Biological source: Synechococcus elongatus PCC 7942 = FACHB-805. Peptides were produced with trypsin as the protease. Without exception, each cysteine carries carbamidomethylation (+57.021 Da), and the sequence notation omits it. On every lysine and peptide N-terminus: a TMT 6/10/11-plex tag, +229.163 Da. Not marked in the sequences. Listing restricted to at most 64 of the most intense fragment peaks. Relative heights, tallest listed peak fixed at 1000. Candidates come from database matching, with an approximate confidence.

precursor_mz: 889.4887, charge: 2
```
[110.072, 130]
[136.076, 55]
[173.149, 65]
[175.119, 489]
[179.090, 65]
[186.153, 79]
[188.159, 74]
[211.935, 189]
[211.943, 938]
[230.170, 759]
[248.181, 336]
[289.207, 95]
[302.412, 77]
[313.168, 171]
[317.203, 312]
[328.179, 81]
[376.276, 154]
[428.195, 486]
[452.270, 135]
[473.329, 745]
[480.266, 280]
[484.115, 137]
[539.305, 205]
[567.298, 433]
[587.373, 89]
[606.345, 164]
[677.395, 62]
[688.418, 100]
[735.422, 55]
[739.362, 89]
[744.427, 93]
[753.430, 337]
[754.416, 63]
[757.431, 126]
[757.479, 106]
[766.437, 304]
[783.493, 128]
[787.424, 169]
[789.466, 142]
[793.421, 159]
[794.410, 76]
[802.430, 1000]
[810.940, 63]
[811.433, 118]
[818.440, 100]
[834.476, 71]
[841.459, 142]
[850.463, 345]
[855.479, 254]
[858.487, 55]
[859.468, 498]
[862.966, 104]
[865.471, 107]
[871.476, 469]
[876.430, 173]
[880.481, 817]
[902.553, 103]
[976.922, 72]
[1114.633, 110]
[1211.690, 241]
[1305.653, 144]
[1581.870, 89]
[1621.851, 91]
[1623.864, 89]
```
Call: SYSPPDLTTNPK, near certain, 99%
Mods: only the fixed ones | Calculated mass: 1776.9664 Da | Mass error: -2.0 ppm | Explained intensity: 38% | Cleavages seen: 10 of 11 | Observed mass: 1776.963 Da | Order taken from the database: P5-D6
Ions assigned: 376.276 (y1) | 473.329 (y2) | 587.373 (y3) | 688.418 (y4) | 789.466 (y5) | 902.553 (y6) | 1114.633 (y8) | 1211.690 (y9) | 606.345 (y9++) | 317.203 (b1) | 480.266 (b2) | 567.298 (b3) | 876.430 (b6) | 1305.653 (b10) | 289.207 (a1) | 452.270 (a2) | 539.305 (a3) | 880.481 (precursor-H2O++) | 136.076 (Imm-Y) | 230.170 (tag ion)